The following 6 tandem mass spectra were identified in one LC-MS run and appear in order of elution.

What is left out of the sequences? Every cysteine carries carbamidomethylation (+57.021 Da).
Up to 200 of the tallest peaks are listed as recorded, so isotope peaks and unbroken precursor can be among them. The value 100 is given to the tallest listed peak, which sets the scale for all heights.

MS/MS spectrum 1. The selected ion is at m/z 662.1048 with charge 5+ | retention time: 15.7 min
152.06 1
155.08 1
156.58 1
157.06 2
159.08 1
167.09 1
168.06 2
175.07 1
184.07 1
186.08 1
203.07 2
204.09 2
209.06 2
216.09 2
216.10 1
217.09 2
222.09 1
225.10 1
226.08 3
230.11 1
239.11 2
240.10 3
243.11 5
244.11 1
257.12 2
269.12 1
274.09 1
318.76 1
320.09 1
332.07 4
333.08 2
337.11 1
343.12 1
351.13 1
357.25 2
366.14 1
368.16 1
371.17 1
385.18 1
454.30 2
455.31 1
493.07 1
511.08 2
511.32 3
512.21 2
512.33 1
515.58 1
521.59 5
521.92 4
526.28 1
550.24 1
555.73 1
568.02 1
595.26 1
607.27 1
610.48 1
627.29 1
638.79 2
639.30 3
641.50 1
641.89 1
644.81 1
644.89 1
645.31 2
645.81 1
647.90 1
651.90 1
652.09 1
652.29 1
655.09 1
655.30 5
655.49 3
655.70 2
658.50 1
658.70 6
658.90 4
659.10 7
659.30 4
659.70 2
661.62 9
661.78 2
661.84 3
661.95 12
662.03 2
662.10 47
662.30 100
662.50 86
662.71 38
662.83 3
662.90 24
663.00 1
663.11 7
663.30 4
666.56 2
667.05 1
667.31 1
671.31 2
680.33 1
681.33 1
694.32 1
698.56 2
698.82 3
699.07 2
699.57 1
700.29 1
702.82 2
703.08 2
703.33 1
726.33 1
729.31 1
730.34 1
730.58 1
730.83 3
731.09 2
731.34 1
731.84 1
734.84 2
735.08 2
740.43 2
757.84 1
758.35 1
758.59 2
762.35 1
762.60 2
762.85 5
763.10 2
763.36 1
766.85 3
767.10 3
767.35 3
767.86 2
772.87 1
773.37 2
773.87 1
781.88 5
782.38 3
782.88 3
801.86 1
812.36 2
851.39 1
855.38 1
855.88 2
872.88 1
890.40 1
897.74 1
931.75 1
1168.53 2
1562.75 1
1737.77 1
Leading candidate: NQQQQQGNNHTNGTGHPGNQDSSHTQGPPLK (0.90)
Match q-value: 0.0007 | Neutral mass: 3305.488 Da
Ions assigned:
* 357.25 = y3
* 454.30 = y4
* 511.32 = y5
* 740.43 = y7
* 526.28 = y10++
* 1562.75 = y15
* 781.88 = y15++
* 521.59 = y15+++
* 851.39 = y25+++
* 639.30 = y30^5
* 243.11 = b2
* 371.17 = b3
* 627.29 = b5
* 812.36 = b7
* 872.88 = b16++
* 772.87 = y15-H2O++
* 773.37 = y15-NH3++
* 225.10 = b2-H2O
* 226.08 = b2-NH3
* 658.50 = precursor-H2O^5
* 658.70 = precursor-NH3^5
* 662.10 = precursor^5
* 216.10 = internal-GTG
* 269.12 = internal-PGN
* 385.18 = internal-QQQ
* 512.21 = internal-PGNQD
* 244.11 = b2 M+1
* 455.31 = y4 M+1
* 512.33 = y5 M+1
* 521.92 = y15+++ M+1
* 658.90 = precursor-NH3^5 M+1
* 659.10 = precursor-NH3^5 M+2
* 659.30 = precursor-NH3^5 M+3
* 662.30 = precursor^5 M+1
* 662.50 = precursor^5 M+2
* 662.71 = precursor^5 M+3
* 773.87 = y15-NH3++ M+1
* 782.38 = y15++ M+1
* 782.88 = y15++ M+2

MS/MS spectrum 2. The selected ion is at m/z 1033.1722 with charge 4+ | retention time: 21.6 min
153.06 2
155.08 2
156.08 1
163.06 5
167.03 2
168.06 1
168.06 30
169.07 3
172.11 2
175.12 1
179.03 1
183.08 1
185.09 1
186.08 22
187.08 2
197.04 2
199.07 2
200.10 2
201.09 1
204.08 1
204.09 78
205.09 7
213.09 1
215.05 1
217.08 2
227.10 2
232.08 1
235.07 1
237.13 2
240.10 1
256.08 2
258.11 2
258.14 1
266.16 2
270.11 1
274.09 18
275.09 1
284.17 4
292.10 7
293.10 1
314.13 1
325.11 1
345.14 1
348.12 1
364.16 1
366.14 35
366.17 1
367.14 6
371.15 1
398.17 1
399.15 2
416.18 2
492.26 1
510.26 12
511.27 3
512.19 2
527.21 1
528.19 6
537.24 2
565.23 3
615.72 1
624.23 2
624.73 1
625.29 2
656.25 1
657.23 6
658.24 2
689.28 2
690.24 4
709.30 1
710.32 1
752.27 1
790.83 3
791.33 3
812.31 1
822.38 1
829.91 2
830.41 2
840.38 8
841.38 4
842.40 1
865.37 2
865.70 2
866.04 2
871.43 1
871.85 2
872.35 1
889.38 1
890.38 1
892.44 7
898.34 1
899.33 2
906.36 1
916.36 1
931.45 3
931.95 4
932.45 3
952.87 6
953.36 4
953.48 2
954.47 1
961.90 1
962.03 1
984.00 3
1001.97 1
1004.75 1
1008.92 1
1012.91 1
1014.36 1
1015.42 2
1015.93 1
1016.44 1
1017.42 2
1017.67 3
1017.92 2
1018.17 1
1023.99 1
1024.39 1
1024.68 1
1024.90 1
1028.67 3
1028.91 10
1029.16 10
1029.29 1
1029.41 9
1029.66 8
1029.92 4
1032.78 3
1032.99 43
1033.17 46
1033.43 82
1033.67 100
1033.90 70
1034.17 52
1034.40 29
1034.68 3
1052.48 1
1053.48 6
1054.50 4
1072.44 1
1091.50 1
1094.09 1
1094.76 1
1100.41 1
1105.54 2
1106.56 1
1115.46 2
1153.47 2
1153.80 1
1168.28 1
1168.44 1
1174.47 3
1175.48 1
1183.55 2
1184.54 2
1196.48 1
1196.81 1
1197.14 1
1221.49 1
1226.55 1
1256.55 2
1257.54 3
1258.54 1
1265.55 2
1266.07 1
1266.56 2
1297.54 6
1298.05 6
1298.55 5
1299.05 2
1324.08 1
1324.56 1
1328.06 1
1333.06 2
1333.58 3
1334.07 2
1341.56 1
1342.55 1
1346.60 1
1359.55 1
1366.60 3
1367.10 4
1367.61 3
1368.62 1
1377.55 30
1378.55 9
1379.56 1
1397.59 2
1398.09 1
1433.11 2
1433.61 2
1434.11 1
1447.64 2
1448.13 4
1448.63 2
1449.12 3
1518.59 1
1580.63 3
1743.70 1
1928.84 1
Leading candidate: QASEQENEDSM[+15.9949]AEAPESNHPEDQETM[+15.9949]ETISQDPEHK (0.90)
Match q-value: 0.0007 | Neutral mass: 4128.660 Da
Ions assigned:
* 284.17 = y2
* 510.26 = y4
* 625.29 = y5
* 840.38 = y7
* 1183.55 = y10
* 1015.42 = y17++
* 1297.54 = y22++
* 865.37 = y22+++
* 1333.06 = y23++
* 1397.59 = y24++
* 1433.11 = y25++
* 1004.75 = y26+++
* 200.10 = b2
* 416.18 = b4
* 916.36 = b8
* 266.16 = y2-H2O
* 492.26 = y4-H2O
* 822.38 = y7-H2O
* 1265.55 = y22-CH4SO++
* 1324.56 = y23-NH3++
* 183.08 = b2-NH3
* 270.11 = b3-NH3
* 398.17 = b4-H2O
* 399.15 = b4-NH3
* 527.21 = b5-NH3
* 656.25 = b6-NH3
* 898.34 = b8-H2O
* 899.33 = b8-NH3
* 1014.36 = b9-NH3
* 1100.41 = b10-H2O
* 172.11 = a2
* 1028.67 = precursor-H2O++++
* 1028.91 = precursor-NH3++++
* 1033.17 = precursor++++
* 511.27 = y4 M+1
* 841.38 = y7 M+1
* 865.70 = y22+++ M+1
* 866.04 = y22+++ M+2
* 1015.93 = y17++ M+1
* 1029.16 = precursor-NH3++++ M+1
* 1029.41 = precursor-NH3++++ M+2
* 1029.66 = precursor-NH3++++ M+3
* 1033.43 = precursor++++ M+1
* 1033.67 = precursor++++ M+2
* 1298.05 = y22++ M+1
* 1298.55 = y22++ M+2
* 1299.05 = y22++ M+3
* 1398.09 = y24++ M+1
* 1433.61 = y25++ M+1
* 1434.11 = y25++ M+2

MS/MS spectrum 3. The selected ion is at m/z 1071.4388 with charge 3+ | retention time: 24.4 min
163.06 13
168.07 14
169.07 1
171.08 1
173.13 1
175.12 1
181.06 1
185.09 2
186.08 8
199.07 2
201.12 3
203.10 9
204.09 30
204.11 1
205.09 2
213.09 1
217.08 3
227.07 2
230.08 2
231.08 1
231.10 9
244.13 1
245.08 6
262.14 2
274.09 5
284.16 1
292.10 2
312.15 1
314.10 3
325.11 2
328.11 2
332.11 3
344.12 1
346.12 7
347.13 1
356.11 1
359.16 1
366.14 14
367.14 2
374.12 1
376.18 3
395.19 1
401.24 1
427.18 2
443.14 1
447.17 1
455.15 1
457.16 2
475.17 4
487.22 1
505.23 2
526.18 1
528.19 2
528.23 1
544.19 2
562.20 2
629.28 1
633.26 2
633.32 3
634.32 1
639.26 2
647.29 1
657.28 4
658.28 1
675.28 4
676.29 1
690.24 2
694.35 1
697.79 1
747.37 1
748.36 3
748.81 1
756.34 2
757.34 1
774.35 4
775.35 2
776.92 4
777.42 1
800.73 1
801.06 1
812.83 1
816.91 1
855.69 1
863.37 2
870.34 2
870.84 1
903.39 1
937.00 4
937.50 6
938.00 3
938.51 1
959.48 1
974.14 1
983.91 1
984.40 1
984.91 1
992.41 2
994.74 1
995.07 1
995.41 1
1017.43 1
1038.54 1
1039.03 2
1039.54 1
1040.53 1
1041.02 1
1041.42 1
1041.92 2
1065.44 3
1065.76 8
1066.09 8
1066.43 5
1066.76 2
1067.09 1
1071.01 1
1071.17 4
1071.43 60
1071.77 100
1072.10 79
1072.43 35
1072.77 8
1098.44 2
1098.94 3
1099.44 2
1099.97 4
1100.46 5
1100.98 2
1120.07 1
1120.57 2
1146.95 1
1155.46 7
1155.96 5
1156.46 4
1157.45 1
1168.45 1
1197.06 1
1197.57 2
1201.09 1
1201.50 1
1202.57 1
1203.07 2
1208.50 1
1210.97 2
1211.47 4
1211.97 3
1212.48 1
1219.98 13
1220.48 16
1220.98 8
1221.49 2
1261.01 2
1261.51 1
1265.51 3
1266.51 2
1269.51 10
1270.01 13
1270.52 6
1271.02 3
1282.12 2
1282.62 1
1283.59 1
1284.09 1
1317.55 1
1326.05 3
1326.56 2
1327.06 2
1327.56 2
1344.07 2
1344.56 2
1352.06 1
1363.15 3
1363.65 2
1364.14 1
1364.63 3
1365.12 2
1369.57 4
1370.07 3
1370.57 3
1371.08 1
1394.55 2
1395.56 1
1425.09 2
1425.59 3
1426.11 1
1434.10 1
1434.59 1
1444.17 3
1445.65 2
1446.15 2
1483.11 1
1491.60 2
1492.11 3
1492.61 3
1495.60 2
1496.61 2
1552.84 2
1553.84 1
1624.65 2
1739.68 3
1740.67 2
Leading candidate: TEDESLVENNDNIDETEGSEEDDKENDK (0.99)
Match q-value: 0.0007 | Neutral mass: 3211.295 Da
Ions assigned:
* 262.14 = y2
* 376.18 = y3
* 505.23 = y4
* 633.32 = y5
* 863.37 = y7
* 992.41 = y8
* 1208.50 = y10
* 1265.51 = y11
* 633.26 = y11++
* 1394.55 = y12
* 697.79 = y12++
* 1495.60 = y13
* 1624.65 = y14
* 812.83 = y14++
* 1739.68 = y15
* 870.34 = y15++
* 983.91 = y17++
* 1041.42 = y18++
* 1098.44 = y19++
* 1155.46 = y20++
* 1219.98 = y21++
* 1269.51 = y22++
* 1326.05 = y23++
* 1369.57 = y24++
* 1434.10 = y25++
* 1491.60 = y26++
* 994.74 = y26+++
* 231.10 = b2
* 346.12 = b3
* 475.17 = b4
* 562.20 = b5
* 675.28 = b6
* 774.35 = b7
* 903.39 = b8
* 1017.43 = b9
* 244.13 = y2-H2O
* 359.16 = y3-NH3
* 487.22 = y4-H2O
* 1146.95 = y20-NH3++
* 1210.97 = y21-H2O++
* 1211.47 = y21-NH3++
* 1261.01 = y22-NH3++
* 1317.55 = y23-NH3++
* 1425.09 = y25-H2O++
* 1483.11 = y26-NH3++
* 213.09 = b2-H2O
* 328.11 = b3-H2O
* 457.16 = b4-H2O
* 544.19 = b5-H2O
* 657.28 = b6-H2O
* 756.34 = b7-H2O
* 203.10 = a2
* 447.17 = a4
* 647.29 = a6
* 1065.44 = precursor-H2O+++
* 1065.76 = precursor-NH3+++
* 1071.43 = precursor+++
* 173.13 = internal-SL-CO
* 199.07 = internal-ES-H2O
* 201.12 = internal-SL
* 217.08 = internal-ES
* 227.07 = internal-ED-H2O
* 230.08 = internal-ND
* 245.08 = internal-ED
* 314.10 = internal-DES-H2O
* 332.11 = internal-DES
* 344.12 = internal-NND
* 356.11 = internal-EDE-H2O
* 374.12 = internal-EDE
* 204.11 = a2 M+1
* 231.08 = internal-ND M+1
* 347.13 = b3 M+1
* 634.32 = y5 M+1
* 658.28 = b6-H2O M+1
* 676.29 = b6 M+1
* 757.34 = b7-H2O M+1
* 775.35 = b7 M+1
* 870.84 = y15++ M+1
* 995.07 = y26+++ M+1
* 995.41 = y26+++ M+2
* 1041.92 = y18++ M+1
* 1066.09 = precursor-NH3+++ M+1
* 1066.43 = precursor-NH3+++ M+2
* 1066.76 = precursor-NH3+++ M+3
* 1071.77 = precursor+++ M+1
* 1072.10 = precursor+++ M+2
* 1072.43 = precursor+++ M+3
* 1098.94 = y19++ M+1
* 1099.44 = y19++ M+2
* 1155.96 = y20++ M+1
* 1156.46 = y20++ M+2
* 1211.97 = y21-NH3++ M+1
* 1212.48 = y21-NH3++ M+2
* 1220.48 = y21++ M+1
* 1220.98 = y21++ M+2
* 1221.49 = y21++ M+3
* 1261.51 = y22-NH3++ M+1
* 1266.51 = y11 M+1
* 1270.01 = y22++ M+1
* 1270.52 = y22++ M+2
* 1271.02 = y22++ M+3
* 1326.56 = y23++ M+1
* 1327.06 = y23++ M+2
* 1327.56 = y23++ M+3
* 1370.07 = y24++ M+1
* 1370.57 = y24++ M+2
* 1371.08 = y24++ M+3
* 1395.56 = y12 M+1
* 1425.59 = y25-H2O++ M+1
* 1434.59 = y25++ M+1
* 1492.11 = y26++ M+1
* 1492.61 = y26++ M+2
* 1496.61 = y13 M+1
* 1740.67 = y15 M+1

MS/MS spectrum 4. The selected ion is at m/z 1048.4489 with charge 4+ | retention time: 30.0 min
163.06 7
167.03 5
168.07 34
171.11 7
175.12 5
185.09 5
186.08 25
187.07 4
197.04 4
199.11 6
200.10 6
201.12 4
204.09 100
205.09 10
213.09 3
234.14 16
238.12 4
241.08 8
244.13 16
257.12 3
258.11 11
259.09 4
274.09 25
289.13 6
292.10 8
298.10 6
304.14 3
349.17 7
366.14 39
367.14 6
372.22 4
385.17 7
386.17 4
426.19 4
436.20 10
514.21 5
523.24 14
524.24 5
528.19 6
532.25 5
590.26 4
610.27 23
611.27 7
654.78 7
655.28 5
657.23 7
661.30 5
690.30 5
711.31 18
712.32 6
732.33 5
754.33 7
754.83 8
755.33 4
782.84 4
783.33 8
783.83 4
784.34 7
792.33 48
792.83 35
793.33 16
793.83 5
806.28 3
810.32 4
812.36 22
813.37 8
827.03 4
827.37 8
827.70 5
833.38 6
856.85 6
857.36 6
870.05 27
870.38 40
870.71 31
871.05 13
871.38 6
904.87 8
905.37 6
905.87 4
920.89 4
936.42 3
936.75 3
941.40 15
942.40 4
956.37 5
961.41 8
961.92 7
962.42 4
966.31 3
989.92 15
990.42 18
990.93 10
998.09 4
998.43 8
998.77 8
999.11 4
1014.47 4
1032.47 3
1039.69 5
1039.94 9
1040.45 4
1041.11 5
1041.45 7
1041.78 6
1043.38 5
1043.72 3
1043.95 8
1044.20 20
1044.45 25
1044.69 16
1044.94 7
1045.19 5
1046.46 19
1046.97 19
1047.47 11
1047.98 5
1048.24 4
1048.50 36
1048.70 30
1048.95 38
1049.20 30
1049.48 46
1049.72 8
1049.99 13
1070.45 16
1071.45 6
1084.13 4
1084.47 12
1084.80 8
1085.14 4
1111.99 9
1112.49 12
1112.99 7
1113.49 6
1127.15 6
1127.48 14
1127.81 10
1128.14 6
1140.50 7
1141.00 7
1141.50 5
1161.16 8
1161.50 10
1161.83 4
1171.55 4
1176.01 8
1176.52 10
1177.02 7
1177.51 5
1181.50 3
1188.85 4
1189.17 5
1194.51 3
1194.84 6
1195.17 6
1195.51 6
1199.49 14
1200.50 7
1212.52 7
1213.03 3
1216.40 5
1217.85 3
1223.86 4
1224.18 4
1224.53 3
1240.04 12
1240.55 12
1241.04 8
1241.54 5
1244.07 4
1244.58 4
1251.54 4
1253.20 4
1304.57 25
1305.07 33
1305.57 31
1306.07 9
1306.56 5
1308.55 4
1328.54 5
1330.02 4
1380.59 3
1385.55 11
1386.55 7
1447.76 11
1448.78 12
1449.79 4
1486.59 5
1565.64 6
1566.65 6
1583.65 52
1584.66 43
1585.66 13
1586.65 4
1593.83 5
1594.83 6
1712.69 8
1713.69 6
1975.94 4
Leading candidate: SPHCKPDEDLEAQGEDLGLMGAQEPTGEEEETTSSSDSK (0.99)
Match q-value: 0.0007 | Neutral mass: 4189.766 Da
Ions assigned:
* 234.14 = y2
* 349.17 = y3
* 436.20 = y4
* 523.24 = y5
* 711.31 = y7
* 812.36 = y8
* 941.40 = y9
* 1070.45 = y10
* 1199.49 = y11
* 1328.54 = y12
* 1385.55 = y13
* 1486.59 = y14
* 1583.65 = y15
* 792.33 = y15++
* 1712.69 = y16
* 856.85 = y16++
* 920.89 = y17++
* 185.09 = b2
* 590.26 = b10++
* 1308.55 = b11
* 654.78 = b11++
* 754.33 = b13++
* 782.84 = b14++
* 904.87 = b16++
* 961.41 = b17++
* 989.92 = b18++
* 1046.46 = b19++
* 1111.99 = b20++
* 1140.50 = b21++
* 1176.01 = b22++
* 1240.04 = b23++
* 827.03 = b23+++
* 1304.57 = b24++
* 870.05 = b24+++
* 998.09 = b28+++
* 1041.11 = b29+++
* 1084.13 = b30+++
* 1127.15 = b31+++
* 1194.51 = b33+++
* 1565.64 = y15-H2O
* 783.33 = y15-H2O++
* 304.14 = b3-H2O
* 1043.95 = precursor-H2O++++
* 1044.20 = precursor-NH3++++
* 171.11 = internal-LG
* 187.07 = internal-GE
* 199.11 = internal-PT
* 200.10 = internal-AQ
* 213.09 = internal-PD
* 241.08 = internal-EE-H2O
* 257.12 = internal-AQG
* 258.11 = internal-QE
* 259.09 = internal-EE
* 289.13 = internal-CK
* 298.10 = internal-HC
* 385.17 = internal-EPTG
* 386.17 = internal-EAQG
* 426.19 = internal-HCK
* 514.21 = internal-PTGEE
* 524.24 = y5 M+1
* 655.28 = b11++ M+1
* 712.32 = y7 M+1
* 754.83 = b13++ M+1
* 755.33 = b13++ M+2
* 783.83 = y15-H2O++ M+1
* 784.34 = y15-H2O++ M+2
* 792.83 = y15++ M+1
* 793.33 = y15++ M+2
* 793.83 = y15++ M+3
* 813.37 = y8 M+1
* 827.37 = b23+++ M+1
* 827.70 = b23+++ M+2
* 857.36 = y16++ M+1
* 870.38 = b24+++ M+1
* 870.71 = b24+++ M+2
* 871.05 = b24+++ M+3
* 905.37 = b16++ M+1
* 905.87 = b16++ M+2
* 942.40 = y9 M+1
* 961.92 = b17++ M+1
* 962.42 = b17++ M+2
* 990.42 = b18++ M+1
* 990.93 = b18++ M+2
* 998.43 = b28+++ M+1
* 998.77 = b28+++ M+2
* 999.11 = b28+++ M+3
* 1041.45 = b29+++ M+1
* 1041.78 = b29+++ M+2
* 1044.45 = precursor-NH3++++ M+1
* 1044.69 = precursor-NH3++++ M+2
* 1044.94 = precursor-NH3++++ M+3
* 1046.97 = b19++ M+1
* 1047.47 = b19++ M+2
* 1071.45 = y10 M+1
* 1084.47 = b30+++ M+1
* 1084.80 = b30+++ M+2
* 1085.14 = b30+++ M+3
* 1112.49 = b20++ M+1
* 1112.99 = b20++ M+2
* 1113.49 = b20++ M+3
* 1127.48 = b31+++ M+1
* 1127.81 = b31+++ M+2
* 1128.14 = b31+++ M+3
* 1141.00 = b21++ M+1
* 1141.50 = b21++ M+2
* 1176.52 = b22++ M+1
* 1177.02 = b22++ M+2
* 1177.51 = b22++ M+3
* 1194.84 = b33+++ M+1
* 1195.17 = b33+++ M+2
* 1195.51 = b33+++ M+3
* 1200.50 = y11 M+1
* 1240.55 = b23++ M+1
* 1241.04 = b23++ M+2
* 1241.54 = b23++ M+3
* 1305.07 = b24++ M+1
* 1305.57 = b24++ M+2
* 1306.07 = b24++ M+3
* 1386.55 = y13 M+1
* 1566.65 = y15-H2O M+1
* 1584.66 = y15 M+1
* 1585.66 = y15 M+2
* 1586.65 = y15 M+3
* 1713.69 = y16 M+1

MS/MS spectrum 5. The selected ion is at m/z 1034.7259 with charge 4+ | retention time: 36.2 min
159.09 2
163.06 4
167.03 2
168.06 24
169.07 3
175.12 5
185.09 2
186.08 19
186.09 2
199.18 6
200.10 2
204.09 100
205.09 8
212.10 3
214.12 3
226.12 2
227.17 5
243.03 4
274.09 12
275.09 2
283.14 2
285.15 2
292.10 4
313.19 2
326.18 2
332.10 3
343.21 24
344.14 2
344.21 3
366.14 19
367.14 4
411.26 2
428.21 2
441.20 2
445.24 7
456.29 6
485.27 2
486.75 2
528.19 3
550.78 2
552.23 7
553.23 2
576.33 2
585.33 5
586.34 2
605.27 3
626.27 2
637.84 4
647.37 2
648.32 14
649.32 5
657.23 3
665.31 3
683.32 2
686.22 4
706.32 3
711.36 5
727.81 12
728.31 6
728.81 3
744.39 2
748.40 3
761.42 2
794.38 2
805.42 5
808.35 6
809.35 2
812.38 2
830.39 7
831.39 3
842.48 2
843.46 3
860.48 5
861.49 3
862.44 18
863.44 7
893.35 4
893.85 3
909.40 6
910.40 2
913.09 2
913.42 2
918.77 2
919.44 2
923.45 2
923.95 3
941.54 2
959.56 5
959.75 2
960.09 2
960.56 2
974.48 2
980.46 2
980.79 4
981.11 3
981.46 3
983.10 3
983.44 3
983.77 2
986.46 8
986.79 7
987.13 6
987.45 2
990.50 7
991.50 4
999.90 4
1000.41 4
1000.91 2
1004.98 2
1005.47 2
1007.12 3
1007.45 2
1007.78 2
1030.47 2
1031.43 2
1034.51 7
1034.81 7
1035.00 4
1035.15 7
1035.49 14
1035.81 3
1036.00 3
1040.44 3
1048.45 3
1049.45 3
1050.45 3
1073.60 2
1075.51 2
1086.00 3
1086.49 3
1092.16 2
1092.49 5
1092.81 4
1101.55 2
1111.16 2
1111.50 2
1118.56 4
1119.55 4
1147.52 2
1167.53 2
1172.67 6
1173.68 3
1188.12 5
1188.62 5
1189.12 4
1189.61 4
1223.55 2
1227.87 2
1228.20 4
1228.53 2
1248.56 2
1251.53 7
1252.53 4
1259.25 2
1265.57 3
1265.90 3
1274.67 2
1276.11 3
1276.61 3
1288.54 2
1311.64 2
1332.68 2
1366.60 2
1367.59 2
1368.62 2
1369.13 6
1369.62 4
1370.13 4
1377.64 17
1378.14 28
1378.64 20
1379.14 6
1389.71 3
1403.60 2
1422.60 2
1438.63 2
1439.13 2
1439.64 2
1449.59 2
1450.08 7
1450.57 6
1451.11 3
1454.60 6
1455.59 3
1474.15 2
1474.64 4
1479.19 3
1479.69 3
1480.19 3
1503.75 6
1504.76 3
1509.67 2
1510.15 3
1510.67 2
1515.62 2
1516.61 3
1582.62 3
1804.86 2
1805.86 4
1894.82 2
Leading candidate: EPLDDLFPNDEDDPGQGIQQQHSSAAAAAQQGGYEIPAR (0.90)
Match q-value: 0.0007 | Neutral mass: 4134.874 Da
Ions assigned:
* 175.12 = y1
* 343.21 = y3
* 456.29 = y4
* 585.33 = y5
* 748.40 = y6
* 805.42 = y7
* 862.44 = y8
* 990.50 = y9
* 1118.56 = y10
* 683.32 = b6
* 830.39 = b7
* 1515.62 = b13
* 1438.63 = b27++
* 1474.15 = b28++
* 1509.67 = b29++
* 326.18 = y3-NH3
* 486.75 = y9-H2O++
* 550.78 = y10-H2O++
* 552.23 = b5-H2O
* 665.31 = b6-H2O
* 812.38 = b7-H2O
* 1030.47 = precursor-NH3++++
* 344.21 = y3 M+1
* 553.23 = b5-H2O M+1
* 586.34 = y5 M+1
* 831.39 = b7 M+1
* 863.44 = y8 M+1
* 991.50 = y9 M+1
* 1119.55 = y10 M+1
* 1439.13 = b27++ M+1
* 1439.64 = b27++ M+2
* 1474.64 = b28++ M+1
* 1516.61 = b13 M+1

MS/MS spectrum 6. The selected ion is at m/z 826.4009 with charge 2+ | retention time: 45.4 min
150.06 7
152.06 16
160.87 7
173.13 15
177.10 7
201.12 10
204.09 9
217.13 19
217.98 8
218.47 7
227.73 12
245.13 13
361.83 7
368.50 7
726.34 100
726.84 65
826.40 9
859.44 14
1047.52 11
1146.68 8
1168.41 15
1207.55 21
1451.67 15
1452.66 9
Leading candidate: TVPFCSTFAAFFTR (0.90)
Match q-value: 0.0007 | Neutral mass: 1650.787 Da
Ions assigned:
* 859.44 = y7
* 1047.52 = y9
* 1207.55 = y10
* 1451.67 = y12
* 726.34 = y12++
* 201.12 = b2
* 173.13 = a2
* 217.13 = internal-PF-CO
* 245.13 = internal-PF
* 726.84 = y12++ M+1

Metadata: Peptides were produced with trypsin as the protease. Ion dissociation was performed by HCD.